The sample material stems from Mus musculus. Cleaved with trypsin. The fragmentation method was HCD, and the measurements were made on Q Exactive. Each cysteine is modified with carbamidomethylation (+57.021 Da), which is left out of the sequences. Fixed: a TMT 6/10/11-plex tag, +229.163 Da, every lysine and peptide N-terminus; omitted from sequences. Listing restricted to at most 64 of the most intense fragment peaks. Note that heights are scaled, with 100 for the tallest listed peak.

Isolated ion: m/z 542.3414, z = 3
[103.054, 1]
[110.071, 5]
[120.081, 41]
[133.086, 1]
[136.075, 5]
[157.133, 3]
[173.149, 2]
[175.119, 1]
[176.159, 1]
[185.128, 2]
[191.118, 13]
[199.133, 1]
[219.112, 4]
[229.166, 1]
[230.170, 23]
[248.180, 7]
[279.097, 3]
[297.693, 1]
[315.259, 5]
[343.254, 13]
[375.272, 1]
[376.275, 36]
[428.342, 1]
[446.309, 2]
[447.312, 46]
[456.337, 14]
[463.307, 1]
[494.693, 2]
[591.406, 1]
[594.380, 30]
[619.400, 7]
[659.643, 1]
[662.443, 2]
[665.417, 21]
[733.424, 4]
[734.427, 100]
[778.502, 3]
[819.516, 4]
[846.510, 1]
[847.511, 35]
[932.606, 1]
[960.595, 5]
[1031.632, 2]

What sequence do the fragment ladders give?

In neutral form, the 3+ precursor at m/z 542.3414 has a mass of 1624.002 Da.

y ions in order from the C-terminus, measured from water plus a proton (19.018):
y1 376.275: +357.257 = K(+229.16)
y2 447.312: +71.037 = A
y3 594.380: +147.068 = F
y4 665.417: +71.037 = A
y5 778.502: +113.085 = L/I
Between the last y ion and the whole peptide (MH+): 846.51 = an open gap

Series: b; read from: N-terminus; start: a proton (1.007):
b1 343.254: +342.247 = L/I with the terminal +229.16
b2 456.337: +113.083 = L/I
b3 619.400: +163.063 = Y
b4 734.427: +115.027 = D
b5 847.511: +113.084 = L/I
b6 960.595: +113.084 = L/I
b7 1031.632: +71.037 = A
From: last b ion; to: whole peptide (MH+ - H2O); difference: 575.37 = an open gap

The matching peptide is ILYDILAFAK; 1624.001 Da is its calculated mass. The mass differences alone cannot distinguish L from I.

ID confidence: high
Peak annotations:
120.08  imm F
136.08  imm Y
157.13  internal LA-CO
185.13  internal LA
191.12  internal AF-CO
219.11  internal AF
230.17  cleaved tag
279.10  internal YD
297.69  y3++
315.26  a1+
343.25  b1+
376.28  y1+
428.34  a2+
447.31  y2+
456.34  b2+
591.41  a3+
594.38  y3+
619.40  b3+
665.42  y4+
734.43  b4+
778.50  y5+
819.52  a5+
847.51  b5+
932.61  a6+
960.60  b6+
1031.63  b7+